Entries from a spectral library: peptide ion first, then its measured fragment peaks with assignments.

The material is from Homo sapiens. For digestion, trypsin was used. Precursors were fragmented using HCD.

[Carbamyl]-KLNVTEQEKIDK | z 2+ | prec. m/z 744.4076
	m/z 102.056 | int 1 | assignment imm E
	m/z 110.072 | int 6
	m/z 129.102 | int 36 | assignment y1-H2O
	m/z 130.086 | int 4 | assignment y1-NH3
	m/z 137.117 | int 5
	m/z 147.113 | int 13 | assignment y1
	m/z 155.082 | int 9
	m/z 155.127 | int 2
	m/z 171.113 | int 1
	m/z 172.108 | int 6 | assignment b1
	m/z 183.077 | int 1
	m/z 185.128 | int 1
	m/z 197.165 | int 4
	m/z 198.125 | int 1
	m/z 200.140 | int 1 | assignment internal LN-CO
	m/z 201.087 | int 2
	m/z 224.176 | int 3
	m/z 228.134 | int 5 | assignment internal LN
	m/z 244.130 | int 2 | assignment y2-H2O
	m/z 257.197 | int 3 | assignment a2
	m/z 258.109 | int 1 | assignment internal EQ
	m/z 262.140 | int 24 | assignment y2
	m/z 267.181 | int 6 | assignment b2-H2O
	m/z 268.166 | int 1 | assignment b2-NH3
	m/z 285.192 | int 9 | assignment b2
	m/z 311.209 | int 1
	m/z 327.202 | int 4 | assignment internal LNV
	m/z 328.163 | int 3
	m/z 337.188 | int 1
	m/z 339.203 | int 1
	m/z 365.181 | int 2
	m/z 375.224 | int 9 | assignment y3
	m/z 382.208 | int 9 | assignment b3-NH3
	m/z 399.236 | int 3 | assignment b3
	m/z 427.232 | int 1
	m/z 436.258 | int 3
	m/z 438.273 | int 1
	m/z 453.283 | int 4
	m/z 455.298 | int 4
	m/z 456.319 | int 3
	m/z 464.252 | int 4
	m/z 470.310 | int 2 | assignment a4
	m/z 481.276 | int 5 | assignment b4-NH3
	m/z 498.304 | int 4 | assignment b4
	m/z 503.320 | int 4 | assignment y4
	m/z 545.799 | int 1
	m/z 572.311 | int 1
	m/z 576.320 | int 3
	m/z 596.323 | int 1
	m/z 602.315 | int 4 | assignment y10^2
	m/z 605.329 | int 1 | assignment b10-NH3^2
	m/z 632.362 | int 2 | assignment y5
	m/z 649.853 | int 4 | assignment y11-H2O^2
	m/z 658.305 | int 1
	m/z 658.858 | int 18 | assignment y11^2
	m/z 662.839 | int 5 | assignment b11-NH3^2
	m/z 663.417 | int 2
	m/z 671.357 | int 9 | assignment b11^2
	m/z 680.361 | int 3
	m/z 694.354 | int 1
	m/z 696.380 | int 1
	m/z 700.391 | int 8
	m/z 713.901 | int 4
	m/z 714.397 | int 7
	m/z 722.395 | int 3
	m/z 722.905 | int 50
	m/z 726.321 | int 1
	m/z 726.889 | int 8
	m/z 727.326 | int 2
	m/z 727.387 | int 12
	m/z 729.382 | int 3
	m/z 734.380 | int 1
	m/z 734.884 | int 5
	m/z 735.402 | int 10 | assignment precursor-H2O^2
	m/z 735.894 | int 100 | assignment precursor-NH3^2
	m/z 760.418 | int 4 | assignment y6
	m/z 889.462 | int 6 | assignment y7
	m/z 942.489 | int 1
	m/z 962.512 | int 1
	m/z 985.494 | int 1 | assignment b8
	m/z 990.510 | int 29 | assignment y8
	m/z 1061.578 | int 3
	m/z 1089.579 | int 10 | assignment y9
	m/z 1096.569 | int 3 | assignment b9-NH3
	m/z 1113.595 | int 4 | assignment b9
	m/z 1203.624 | int 17 | assignment y10
	m/z 1226.673 | int 3 | assignment b10
	m/z 1316.708 | int 9 | assignment y11
	m/z 1341.703 | int 2 | assignment b11
	m/z 1342.698 | int 3 | assignment b11 iso1
Assignment confidence: 0.99

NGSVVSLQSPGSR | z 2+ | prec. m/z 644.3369
	m/z 101.071 | int 2 | assignment imm Q
	m/z 127.050 | int 2
	m/z 129.102 | int 3
	m/z 133.043 | int 2
	m/z 136.076 | int 2
	m/z 141.102 | int 2
	m/z 144.077 | int 4 | assignment a2
	m/z 155.045 | int 3 | assignment b2-NH3
	m/z 158.092 | int 2 | assignment y1-NH3
	m/z 159.113 | int 3 | assignment internal SV-CO
	m/z 169.097 | int 2 | assignment internal SV-H2O
	m/z 171.112 | int 2
	m/z 171.149 | int 3 | assignment internal VV-CO
	m/z 172.072 | int 25 | assignment b2
	m/z 173.128 | int 2 | assignment internal SL-CO
	m/z 175.119 | int 11 | assignment y1
	m/z 182.382 | int 2
	m/z 187.108 | int 6 | assignment internal SV
	m/z 192.105 | int 2
	m/z 199.144 | int 3 | assignment internal VV
	m/z 200.066 | int 1
	m/z 201.123 | int 2 | assignment internal SL
	m/z 219.715 | int 1
	m/z 224.067 | int 5
	m/z 226.119 | int 5 | assignment internal GSV-H2O
	m/z 231.109 | int 7 | assignment a3
	m/z 241.093 | int 71 | assignment b3-H2O
	m/z 242.075 | int 4 | assignment b3-NH3
	m/z 244.129 | int 3 | assignment internal GSV
	m/z 259.104 | int 27 | assignment b3
	m/z 268.164 | int 2 | assignment internal SVV-H2O
	m/z 286.177 | int 1 | assignment internal SVV
	m/z 289.132 | int 2
	m/z 295.139 | int 3 | assignment internal QSP-H2O
	m/z 312.168 | int 3
	m/z 313.150 | int 5 | assignment internal QSP
	m/z 319.172 | int 2 | assignment y3
	m/z 322.152 | int 3
	m/z 323.133 | int 8
	m/z 330.177 | int 2 | assignment a4
	m/z 340.162 | int 52 | assignment b4-H2O
	m/z 341.147 | int 9 | assignment b4-NH3
	m/z 358.172 | int 21 | assignment b4
	m/z 394.208 | int 2
	m/z 395.193 | int 2
	m/z 399.198 | int 5 | assignment y4-NH3
	m/z 409.182 | int 2
	m/z 410.166 | int 2
	m/z 412.218 | int 4
	m/z 416.225 | int 26 | assignment y4
	m/z 419.243 | int 6
	m/z 422.203 | int 3
	m/z 423.198 | int 2
	m/z 427.192 | int 3
	m/z 429.248 | int 3 | assignment a5
	m/z 439.231 | int 5 | assignment b5-H2O
	m/z 440.213 | int 6 | assignment b5-NH3
	m/z 457.240 | int 6 | assignment b5
	m/z 458.238 | int 2
	m/z 465.752 | int 2 | assignment y9^2
	m/z 503.257 | int 34 | assignment y5
	m/z 505.244 | int 2
	m/z 509.235 | int 3
	m/z 522.265 | int 5
	m/z 526.263 | int 3 | assignment b6-H2O
	m/z 540.275 | int 2
	m/z 601.973 | int 1
	m/z 613.304 | int 3 | assignment y6-H2O
	m/z 614.291 | int 5 | assignment y6-NH3
	m/z 622.315 | int 2
	m/z 631.316 | int 36 | assignment y6
	m/z 635.334 | int 4 | assignment precursor-H2O^2
	m/z 635.817 | int 3 | assignment precursor-NH3^2
	m/z 639.342 | int 2 | assignment b7-H2O
	m/z 711.354 | int 3
	m/z 744.400 | int 25 | assignment y7
	m/z 760.884 | int 2
	m/z 780.348 | int 2
	m/z 808.856 | int 3
	m/z 813.428 | int 4 | assignment y8-H2O
	m/z 814.405 | int 4 | assignment y8-NH3
	m/z 817.902 | int 3
	m/z 831.432 | int 100 | assignment y8
	m/z 853.420 | int 2
	m/z 865.393 | int 2
	m/z 876.405 | int 2
	m/z 912.491 | int 3 | assignment y9-H2O
	m/z 913.480 | int 3 | assignment y9-NH3
	m/z 930.500 | int 89 | assignment y9
	m/z 1029.569 | int 26 | assignment y10
	m/z 1031.554 | int 2
	m/z 1116.597 | int 5 | assignment y11
Assignment confidence: 0.99

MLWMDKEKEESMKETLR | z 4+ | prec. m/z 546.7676
	m/z 101.071 | int 6
	m/z 102.055 | int 20 | assignment imm E
	m/z 104.053 | int 60 | assignment imm M
	m/z 110.072 | int 2
	m/z 120.081 | int 5
	m/z 129.066 | int 7
	m/z 129.102 | int 42
	m/z 130.050 | int 2
	m/z 130.065 | int 8
	m/z 132.081 | int 14
	m/z 136.076 | int 5
	m/z 141.102 | int 18
	m/z 143.118 | int 2
	m/z 144.080 | int 2
	m/z 147.076 | int 19
	m/z 147.113 | int 9
	m/z 149.071 | int 7
	m/z 157.061 | int 10
	m/z 158.060 | int 8
	m/z 159.092 | int 54 | assignment imm W
	m/z 170.060 | int 7
	m/z 172.115 | int 41
	m/z 175.071 | int 13
	m/z 175.119 | int 17 | assignment y1
	m/z 187.087 | int 5
	m/z 213.103 | int 4
	m/z 217.083 | int 2 | assignment internal ES
	m/z 217.137 | int 100 | assignment a2
	m/z 218.100 | int 7
	m/z 219.133 | int 2
	m/z 226.119 | int 2
	m/z 240.098 | int 5
	m/z 240.134 | int 7
	m/z 242.128 | int 2
	m/z 244.129 | int 5 | assignment internal DK
	m/z 245.132 | int 11 | assignment b2
	m/z 258.109 | int 8
	m/z 260.196 | int 4
	m/z 272.176 | int 12 | assignment internal LW-CO
	m/z 286.104 | int 10
	m/z 288.202 | int 4 | assignment y2
	m/z 290.132 | int 12 | assignment internal WM-CO
	m/z 300.171 | int 10 | assignment internal LW
	m/z 318.129 | int 2 | assignment internal WM
	m/z 323.700 | int 5 | assignment y5^2
	m/z 353.181 | int 2
	m/z 361.245 | int 7
	m/z 389.252 | int 14 | assignment y3
	m/z 432.281 | int 9
	m/z 432.734 | int 4 | assignment y7^2
	m/z 433.170 | int 2
	m/z 488.254 | int 2 | assignment y8-H2O^2
	m/z 497.258 | int 4 | assignment y8^2
	m/z 500.281 | int 2 | assignment y4-H2O
	m/z 503.265 | int 4 | assignment y12^3
	m/z 504.213 | int 5 | assignment internal MDKE
	m/z 518.294 | int 30 | assignment y4
	m/z 541.941 | int 2
	m/z 553.270 | int 2 | assignment y9-NH3^2
	m/z 561.776 | int 5 | assignment y9^2
	m/z 585.286 | int 13 | assignment y14^3
	m/z 597.948 | int 3
	m/z 598.279 | int 4
	m/z 625.823 | int 9 | assignment y10^2
	m/z 632.305 | int 9
	m/z 641.638 | int 16
	m/z 646.387 | int 22 | assignment y5
	m/z 647.304 | int 24 | assignment y15^3
	m/z 647.648 | int 24
	m/z 658.449 | int 6
	m/z 659.452 | int 14
	m/z 660.456 | int 15
	m/z 681.338 | int 5 | assignment y11-H2O^2
	m/z 685.012 | int 8 | assignment y16^3
	m/z 685.338 | int 8
	m/z 690.350 | int 10 | assignment y11^2
	m/z 754.392 | int 18 | assignment y12^2
	m/z 755.385 | int 2
	m/z 770.488 | int 4
	m/z 771.486 | int 6
	m/z 777.430 | int 7 | assignment y6
	m/z 786.506 | int 3
	m/z 787.509 | int 9
	m/z 788.511 | int 16
	m/z 803.392 | int 6 | assignment y13-NH3^2
	m/z 811.905 | int 31 | assignment y13^2
	m/z 818.395 | int 2
	m/z 864.460 | int 12 | assignment y7
	m/z 868.417 | int 6 | assignment y14-H2O^2
	m/z 877.425 | int 32 | assignment y14^2
	m/z 883.925 | int 4
	m/z 899.543 | int 3
	m/z 900.527 | int 2
	m/z 917.561 | int 12
	m/z 970.462 | int 4 | assignment y15^2
	m/z 977.424 | int 2
	m/z 993.505 | int 12 | assignment y8
	m/z 1122.554 | int 14 | assignment y9
	m/z 1250.631 | int 6 | assignment y10
	m/z 1379.676 | int 2 | assignment y11
Assignment confidence: 0.99

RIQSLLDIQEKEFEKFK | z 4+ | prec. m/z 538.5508
	m/z 101.071 | int 22 | assignment imm Q
	m/z 102.055 | int 7 | assignment imm E
	m/z 110.071 | int 12
	m/z 120.081 | int 29 | assignment imm F
	m/z 129.102 | int 62 | assignment y1-H2O
	m/z 130.065 | int 6
	m/z 130.086 | int 16 | assignment y1-NH3
	m/z 131.081 | int 5
	m/z 131.118 | int 6
	m/z 133.043 | int 4
	m/z 136.076 | int 11
	m/z 147.113 | int 25 | assignment y1
	m/z 157.108 | int 3
	m/z 157.133 | int 8
	m/z 159.076 | int 5
	m/z 159.091 | int 11
	m/z 167.055 | int 9
	m/z 173.128 | int 12 | assignment internal SL-CO
	m/z 175.118 | int 4
	m/z 183.112 | int 6 | assignment internal SL-H2O
	m/z 185.128 | int 5
	m/z 185.164 | int 4
	m/z 187.143 | int 4
	m/z 199.180 | int 5 | assignment internal LL-CO
	m/z 199.629 | int 4 | assignment b3^2
	m/z 201.123 | int 37 | assignment internal SL
	m/z 227.175 | int 4 | assignment internal LL
	m/z 229.117 | int 20 | assignment internal LD
	m/z 229.147 | int 7
	m/z 230.115 | int 5 | assignment internal QE-CO
	m/z 234.140 | int 9 | assignment b4-H2O^2
	m/z 240.096 | int 4 | assignment internal QE-H2O
	m/z 240.133 | int 9 | assignment internal EK-H2O
	m/z 242.150 | int 10 | assignment internal IQ
	m/z 243.149 | int 5 | assignment b4^2
	m/z 244.165 | int 3
	m/z 258.108 | int 5 | assignment internal QE
	m/z 258.144 | int 5 | assignment internal EK
	m/z 270.192 | int 14 | assignment b2
	m/z 276.171 | int 7 | assignment y2-H2O
	m/z 276.683 | int 4
	m/z 277.118 | int 5 | assignment internal EF
	m/z 287.219 | int 8
	m/z 294.181 | int 26 | assignment y2
	m/z 299.061 | int 23
	m/z 301.059 | int 30
	m/z 302.058 | int 4
	m/z 345.217 | int 4
	m/z 357.174 | int 6 | assignment internal DIQ
	m/z 361.024 | int 4
	m/z 398.250 | int 23 | assignment b3
	m/z 417.033 | int 16
	m/z 422.275 | int 8 | assignment y3
	m/z 442.264 | int 6 | assignment b11^3
	m/z 457.288 | int 20 | assignment a4
	m/z 460.252 | int 5
	m/z 467.272 | int 33 | assignment b4-H2O
	m/z 485.283 | int 100 | assignment b4
	m/z 505.104 | int 5
	m/z 533.775 | int 5 | assignment y8-H2O^2
	m/z 542.784 | int 4 | assignment y8^2
	m/z 551.315 | int 6 | assignment y4
	m/z 566.366 | int 7
	m/z 568.358 | int 3
	m/z 570.372 | int 26
	m/z 580.353 | int 5 | assignment b5-H2O
	m/z 581.340 | int 6 | assignment b5-NH3
	m/z 589.300 | int 5
	m/z 597.812 | int 18 | assignment y9-H2O^2
	m/z 598.291 | int 16
	m/z 598.378 | int 60
	m/z 598.806 | int 14
	m/z 606.815 | int 10 | assignment y9^2
	m/z 625.295 | int 4
	m/z 648.732 | int 6
	m/z 663.359 | int 23 | assignment y10^2
	m/z 690.368 | int 3
	m/z 698.387 | int 9 | assignment y5
	m/z 702.380 | int 3
	m/z 704.361 | int 6
	m/z 711.440 | int 4 | assignment b6
	m/z 711.867 | int 6 | assignment y11-H2O^2
	m/z 712.364 | int 7 | assignment y11-NH3^2
	m/z 720.870 | int 51 | assignment y11^2
	m/z 768.401 | int 4 | assignment y12-H2O^2
	m/z 777.414 | int 44 | assignment y12^2
	m/z 791.394 | int 4
	m/z 809.423 | int 6 | assignment y6-H2O
	m/z 826.480 | int 17 | assignment b7
	m/z 827.435 | int 12 | assignment y6
	m/z 834.464 | int 4
	m/z 877.465 | int 4 | assignment y14^2
	m/z 939.523 | int 5
	m/z 955.531 | int 11 | assignment y7
	m/z 956.515 | int 5
	m/z 1066.525 | int 3
	m/z 1084.563 | int 15 | assignment y8
	m/z 1195.588 | int 3 | assignment y9-NH3
	m/z 1212.606 | int 4 | assignment y9
	m/z 1213.611 | int 4 | assignment y9 iso1
Assignment confidence: 0.99